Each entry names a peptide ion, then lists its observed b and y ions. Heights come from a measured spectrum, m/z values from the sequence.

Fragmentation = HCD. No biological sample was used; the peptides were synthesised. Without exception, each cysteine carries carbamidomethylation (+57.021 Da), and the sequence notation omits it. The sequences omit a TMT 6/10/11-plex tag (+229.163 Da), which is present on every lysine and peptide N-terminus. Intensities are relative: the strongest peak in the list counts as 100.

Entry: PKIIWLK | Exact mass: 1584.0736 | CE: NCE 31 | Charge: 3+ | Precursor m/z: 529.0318
342.74  16 "b2++"
376.28  23 "y1"
394.77  1 "y4++"
399.29  56 "b3++"
451.31  6 "y5++"
455.83  100 "b4++"
489.36  26 "y2"
548.87  34 "b5++"
605.41  17 "b6++"
629.94  2 "y6++"
675.44  62 "y3"
788.52  22 "y4"
797.56  4 "b3"
901.61  6 "y5"
910.65  5 "b4"
1096.73  2 "b5"
1209.81  1 "b6"

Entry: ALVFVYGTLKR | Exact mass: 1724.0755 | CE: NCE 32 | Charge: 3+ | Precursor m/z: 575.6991
175.12  62 "y1"
266.69  4 "y2++"
301.21  30 "b1"
323.23  6 "y3++"
373.76  6 "y4++"
402.27  9 "y5++"
414.29  28 "b2"
483.80  16 "y6++"
513.36  57 "b3"
532.38  3 "y2"
533.33  12 "y7++"
606.87  32 "y8++"
656.40  46 "y9++"
660.43  100 "b4"
712.95  74 "y10++"
746.51  6 "y4"
759.50  84 "b5"
775.99  93 "b10++"
803.53  25 "y5"
922.56  13 "b6"
966.59  23 "y6"
979.58  7 "b7"
1065.66  9 "y7"
1080.63  6 "b8"
1212.73  12 "y8"

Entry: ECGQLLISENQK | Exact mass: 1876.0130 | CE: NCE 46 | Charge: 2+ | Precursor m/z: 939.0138
359.21  45 "b1"
376.28  20 "y1"
504.33  8 "y2"
519.24  26 "b2"
576.26  30 "b3"
618.38  8 "y3"
704.32  100 "b4"
747.42  3 "y4"
817.41  42 "b5"
834.45  6 "y5"
930.49  16 "b6"
947.54  1 "y6"
1043.58  2 "b7"

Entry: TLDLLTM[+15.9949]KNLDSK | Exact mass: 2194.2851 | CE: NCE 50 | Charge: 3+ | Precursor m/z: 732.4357
331.22  28 "b1"
376.28  11 "y1"
444.30  11 "b2"
463.31  36 "y2"
559.33  100 "b3"
578.33  8 "y3"
581.86  1 "y6++"
672.41  24 "b4"
691.42  4 "y4"
785.50  10 "b5"
805.46  5 "y5"
886.54  3 "b6"

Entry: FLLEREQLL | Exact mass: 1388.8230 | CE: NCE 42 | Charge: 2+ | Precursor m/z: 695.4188
132.10  16 "y1"
245.19  11 "y2"
377.24  92 "b1"
444.78  32 "b5++"
490.32  100 "b2"
509.30  16 "b6++"
573.33  26 "b7++"
603.41  94 "b3"
629.87  9 "b8++"
658.39  36 "y5"
732.45  69 "b4"
787.43  21 "y6"
900.51  32 "y7"
1013.60  36 "y8"
1017.59  10 "b6"

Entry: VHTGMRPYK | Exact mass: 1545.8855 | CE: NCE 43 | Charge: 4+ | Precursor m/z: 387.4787
233.65  16 "b2++"
284.18  2 "b3++"
312.69  7 "b4++"
318.70  6 "y3++"
329.24  100 "b1"
336.86  3 "b7+++"
376.28  41 "y1"
391.21  4 "b8+++"
396.75  4 "y4++"
462.27  3 "y5++"
466.30  14 "b2"
490.78  17 "y6++"
539.34  24 "y2"
541.30  6 "y7++"
586.32  2 "b8++"
636.39  32 "y3"

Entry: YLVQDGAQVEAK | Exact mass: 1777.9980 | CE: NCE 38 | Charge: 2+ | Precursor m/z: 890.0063
376.28  57 "y1"
393.23  99 "b1"
447.31  53 "y2"
506.32  100 "b2"
576.36  36 "y3"
605.39  54 "b3"
675.42  27 "y4"
733.44  20 "b4"
803.48  12 "y5"
848.47  57 "b5"
874.52  7 "y6"
905.49  15 "b6"
931.54  52 "y7"
976.53  15 "b7"
1046.57  17 "y8"
1104.59  23 "b8"
1174.63  16 "y9"
1203.66  10 "b9"
1273.69  18 "y10"
1332.70  8 "b10"
1386.78  7 "y11"
1403.74  5 "b11"

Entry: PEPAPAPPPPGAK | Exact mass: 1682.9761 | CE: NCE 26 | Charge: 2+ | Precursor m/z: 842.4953
376.28  17 "y1"
398.25  1 "y6++"
446.78  12 "y7++"
447.31  4 "y2"
456.27  100 "b2"
530.82  2 "y9++"
553.32  4 "b3"
601.39  7 "y4"
614.87  11 "y11++"
624.36  57 "b4"
698.44  26 "y5"
721.41  3 "b5"
792.45  81 "b6"
795.49  22 "y6"
889.50  10 "b7"
892.55  94 "y7"
963.58  3 "y8"
986.55  2 "b8"
1060.64  26 "y9"
1131.67  2 "y10"
1228.73  34 "y11"
1237.68  2 "b11"
1308.71  5 "b12"
1357.77  1 "y12"